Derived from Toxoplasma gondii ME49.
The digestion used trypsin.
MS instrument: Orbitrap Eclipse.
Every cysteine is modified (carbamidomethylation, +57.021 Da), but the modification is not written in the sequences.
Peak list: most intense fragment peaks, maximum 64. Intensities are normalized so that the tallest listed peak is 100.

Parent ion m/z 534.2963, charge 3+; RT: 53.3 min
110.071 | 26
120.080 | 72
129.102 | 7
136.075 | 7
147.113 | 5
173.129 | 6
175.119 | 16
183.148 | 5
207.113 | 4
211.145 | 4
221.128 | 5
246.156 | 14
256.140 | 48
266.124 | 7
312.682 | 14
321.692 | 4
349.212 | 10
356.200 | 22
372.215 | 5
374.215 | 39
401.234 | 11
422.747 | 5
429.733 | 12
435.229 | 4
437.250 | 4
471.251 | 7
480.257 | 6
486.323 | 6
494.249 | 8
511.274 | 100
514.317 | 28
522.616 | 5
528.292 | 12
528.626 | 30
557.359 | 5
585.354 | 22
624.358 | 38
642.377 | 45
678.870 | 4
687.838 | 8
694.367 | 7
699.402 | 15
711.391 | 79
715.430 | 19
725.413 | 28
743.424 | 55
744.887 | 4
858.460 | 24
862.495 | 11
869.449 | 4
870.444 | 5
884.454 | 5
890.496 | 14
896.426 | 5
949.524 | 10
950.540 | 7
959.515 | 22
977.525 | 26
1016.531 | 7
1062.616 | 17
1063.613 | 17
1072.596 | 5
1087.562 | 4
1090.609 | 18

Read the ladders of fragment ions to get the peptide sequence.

A neutral mass of 1599.867 Da follows from the precursor at m/z 534.2963 with charge 3+.

y ladder, starting at 19.018 for water plus a proton, read from the C-terminus:
y1 175.119: +156.101 = R
y2 246.156: +71.037 = A
y3 374.215: +128.059 = Q
y4 511.274: +137.059 = H
y5 624.358: +113.084 = L/I
y6 711.391: +87.033 = S
y7 858.460: +147.069 = F
y8 959.515: +101.055 = T
y9 1016.531: +57.016 = G
y10 1087.562: +71.031 = A
Spacing between the final y ion and MH+: 513.31 = residues not identified by this step

From a start of one proton (1.007), the b ions read from the N-terminal end:
b 401.234: +400.227 = residues not identified by this step
b 514.317: +113.083 = L/I
b 585.354: +71.037 = A
b 642.377: +57.023 = G
b 743.424: +101.047 = T
b 890.496: +147.072 = F
b 977.525: +87.029 = S
b 1090.609: +113.084 = L/I

Partial sequence: <400.227>LAGTFSLHQAR. Any L could be I.

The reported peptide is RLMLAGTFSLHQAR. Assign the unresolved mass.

Gap 400.227 -> RLM (400.226)
Calculated mass 1599.867 Da; observed 1599.867 Da.

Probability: 99%
Fragment assignments: 110.071 is imm. H | 120.080 is imm. F | 175.119 is y1 | 246.156 is y2 | 256.140 is y4 2+ | 266.124 is internal HQ | 312.682 is y5 2+ | 321.692 is b6 2+ | 356.200 is y6 2+ | 372.215 is b7 2+ | 374.215 is y3 | 401.234 is b3 | 429.733 is y7 2+ | 471.251 is y8-H2O 2+ | 480.257 is y8 2+ | 486.323 is a4 | 494.249 is y4-NH3 | 511.274 is y4 | 514.317 is b4 | 528.292 is precursor-H2O 3+ | 528.626 is precursor-NH3 3+ | 557.359 is a5 | 585.354 is b5 | 624.358 is y5 | 642.377 is b6 | 694.367 is y6-NH3 | 711.391 is y6 | 715.430 is a7 | 725.413 is b7-H2O | 743.424 is b7 | 858.460 is y7 | 862.495 is a8 | 890.496 is b8 | 949.524 is a9 | 959.515 is y8 | 977.525 is b9 | 1016.531 is y9 | 1062.616 is a10 | 1063.613 is a10 isotope | 1072.596 is b10-H2O | 1087.562 is y10 | 1090.609 is b10